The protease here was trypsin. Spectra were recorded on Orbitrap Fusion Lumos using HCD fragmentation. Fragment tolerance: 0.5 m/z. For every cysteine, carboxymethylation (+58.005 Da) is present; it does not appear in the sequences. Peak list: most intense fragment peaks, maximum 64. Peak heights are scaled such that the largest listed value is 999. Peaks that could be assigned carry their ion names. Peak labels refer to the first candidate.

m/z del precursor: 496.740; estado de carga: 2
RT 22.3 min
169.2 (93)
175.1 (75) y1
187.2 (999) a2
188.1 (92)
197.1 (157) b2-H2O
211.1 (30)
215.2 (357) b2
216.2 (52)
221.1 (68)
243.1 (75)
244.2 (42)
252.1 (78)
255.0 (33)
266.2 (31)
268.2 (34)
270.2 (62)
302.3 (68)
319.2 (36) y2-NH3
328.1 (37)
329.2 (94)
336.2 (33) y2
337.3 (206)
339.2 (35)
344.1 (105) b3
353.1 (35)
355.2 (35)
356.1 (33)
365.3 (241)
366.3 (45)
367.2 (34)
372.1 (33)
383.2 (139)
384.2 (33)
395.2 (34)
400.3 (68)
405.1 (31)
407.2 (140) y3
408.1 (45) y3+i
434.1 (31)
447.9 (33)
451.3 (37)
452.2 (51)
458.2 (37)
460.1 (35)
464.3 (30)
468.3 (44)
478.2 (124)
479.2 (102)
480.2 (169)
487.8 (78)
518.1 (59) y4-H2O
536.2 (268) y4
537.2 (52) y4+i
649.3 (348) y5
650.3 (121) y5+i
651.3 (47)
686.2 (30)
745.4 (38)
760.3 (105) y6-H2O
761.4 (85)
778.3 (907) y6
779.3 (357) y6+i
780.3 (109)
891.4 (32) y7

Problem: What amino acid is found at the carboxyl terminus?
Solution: Arginine, written R.

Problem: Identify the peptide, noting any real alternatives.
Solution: TLEIEACR
Confidence: secure

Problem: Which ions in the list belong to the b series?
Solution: b2 and b3.

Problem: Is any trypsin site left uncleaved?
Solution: There are none.

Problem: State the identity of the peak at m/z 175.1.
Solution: The signal at m/z 175.1 is annotated y1: the last residue (R), charge 1+.